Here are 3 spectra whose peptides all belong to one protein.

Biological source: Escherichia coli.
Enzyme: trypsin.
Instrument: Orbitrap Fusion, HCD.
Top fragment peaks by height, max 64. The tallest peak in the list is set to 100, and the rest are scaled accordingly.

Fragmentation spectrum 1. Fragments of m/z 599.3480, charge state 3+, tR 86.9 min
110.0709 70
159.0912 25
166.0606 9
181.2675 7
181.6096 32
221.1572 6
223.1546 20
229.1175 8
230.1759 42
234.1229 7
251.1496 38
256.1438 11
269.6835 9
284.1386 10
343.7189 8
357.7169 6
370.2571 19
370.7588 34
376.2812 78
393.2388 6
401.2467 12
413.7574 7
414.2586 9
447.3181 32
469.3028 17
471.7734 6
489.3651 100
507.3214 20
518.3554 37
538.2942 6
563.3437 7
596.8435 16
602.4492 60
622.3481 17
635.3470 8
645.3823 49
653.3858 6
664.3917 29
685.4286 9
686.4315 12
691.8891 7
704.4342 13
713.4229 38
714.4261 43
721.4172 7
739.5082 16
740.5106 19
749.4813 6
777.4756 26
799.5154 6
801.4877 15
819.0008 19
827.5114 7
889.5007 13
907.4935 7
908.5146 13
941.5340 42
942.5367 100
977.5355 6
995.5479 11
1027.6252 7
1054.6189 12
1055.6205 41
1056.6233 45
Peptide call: (tmt)-YLGTIMSPWAAK(tmt) (prob. 99%)
Identified fragments: 159.0912: imm W | 376.2812: y1 | 393.2388: b1 | 401.2467: y5++ | 447.3181: y2 | 518.3554: y3 | 563.3437: b3 | 664.3917: b4 | 704.4342: y4 | 749.4813: a5 | 777.4756: b5 | 801.4877: y5 | 908.5146: b6 | 977.5355: b7-H2O | 995.5479: b7

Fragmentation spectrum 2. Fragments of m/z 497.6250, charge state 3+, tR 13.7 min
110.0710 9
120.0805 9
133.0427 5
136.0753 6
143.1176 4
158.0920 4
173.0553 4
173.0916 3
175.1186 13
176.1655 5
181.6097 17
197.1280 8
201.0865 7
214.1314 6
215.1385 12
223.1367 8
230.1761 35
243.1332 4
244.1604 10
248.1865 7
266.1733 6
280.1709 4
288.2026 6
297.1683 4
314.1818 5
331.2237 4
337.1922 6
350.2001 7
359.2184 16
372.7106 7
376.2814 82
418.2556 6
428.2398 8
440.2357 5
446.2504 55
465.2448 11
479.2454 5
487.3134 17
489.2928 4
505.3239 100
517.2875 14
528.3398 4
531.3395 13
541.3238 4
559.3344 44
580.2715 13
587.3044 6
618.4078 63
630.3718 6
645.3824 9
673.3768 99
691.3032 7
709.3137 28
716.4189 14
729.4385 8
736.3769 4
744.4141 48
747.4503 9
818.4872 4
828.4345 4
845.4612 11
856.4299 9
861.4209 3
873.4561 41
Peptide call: (tmt)-ESLNAELEK(tmt) (prob. 99%)
Identified fragments: 244.1604: y2-H2O++ | 331.2237: a1 | 359.2184: b1 | 376.2814: y1 | 418.2556: a2 | 428.2398: b2-H2O | 446.2504: b2 | 487.3134: y2-H2O | 505.3239: y2 | 531.3395: a3 | 541.3238: b3-H2O | 559.3344: b3 | 618.4078: y3 | 645.3824: a4 | 673.3768: b4 | 716.4189: a5 | 729.4385: y4-H2O | 744.4141: b5 | 747.4503: y4 | 818.4872: y5 | 845.4612: a6 | 856.4299: b6-NH3 | 873.4561: b6

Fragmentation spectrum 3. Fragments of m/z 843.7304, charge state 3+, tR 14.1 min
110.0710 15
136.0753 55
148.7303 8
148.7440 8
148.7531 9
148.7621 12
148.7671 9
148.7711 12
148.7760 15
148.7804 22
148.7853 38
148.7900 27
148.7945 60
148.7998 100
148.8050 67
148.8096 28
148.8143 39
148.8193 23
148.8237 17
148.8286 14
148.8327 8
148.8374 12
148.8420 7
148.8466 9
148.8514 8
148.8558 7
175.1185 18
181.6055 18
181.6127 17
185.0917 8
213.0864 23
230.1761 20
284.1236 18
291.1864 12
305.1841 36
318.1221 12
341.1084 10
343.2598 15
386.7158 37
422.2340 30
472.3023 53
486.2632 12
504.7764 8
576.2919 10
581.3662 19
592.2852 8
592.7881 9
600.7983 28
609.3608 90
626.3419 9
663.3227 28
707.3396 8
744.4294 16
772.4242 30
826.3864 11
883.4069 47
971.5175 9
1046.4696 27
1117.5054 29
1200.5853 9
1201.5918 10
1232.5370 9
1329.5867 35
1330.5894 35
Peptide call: (tmt)-LEHYAQNDPDAYGYSGALC(cam)R (prob. 99%)
Identified fragments: 110.0710: imm H | 136.0753: imm Y | 175.1185: y1 | 185.0917: DP-CO internal | 213.0864: DP internal | 284.1236: PDA internal | 305.1841: b3++ | 318.1221: y2-NH3 | 343.2598: b1 | 386.7158: b4++ | 422.2340: b5++ | 472.3023: b2 | 486.2632: b6++ | 576.2919: y5 | 581.3662: a3 | 592.2852: b8-NH3++ | 592.7881: b8-NH3++ 13C | 600.7983: b8++ | 609.3608: b3 | 663.3227: y6 | 744.4294: a4 | 772.4242: b4 | 826.3864: y7 | 883.4069: y8 | 971.5175: b6 | 1046.4696: y9 | 1117.5054: y10 | 1200.5853: b8 | 1201.5918: b8 13C | 1232.5370: y11 | 1329.5867: y12 | 1330.5894: y12 13C

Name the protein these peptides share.
Serine/threonine kinase YeaG (yeaG, P0ACY5).

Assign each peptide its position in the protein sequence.
YLGTIMSPWAAK (171-182), LEHYAQNDPDAYGYSGALCR (234-253), ESLNAELEK (531-539).

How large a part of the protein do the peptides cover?
The protein has 644 residues and they cover 41 of them (6%).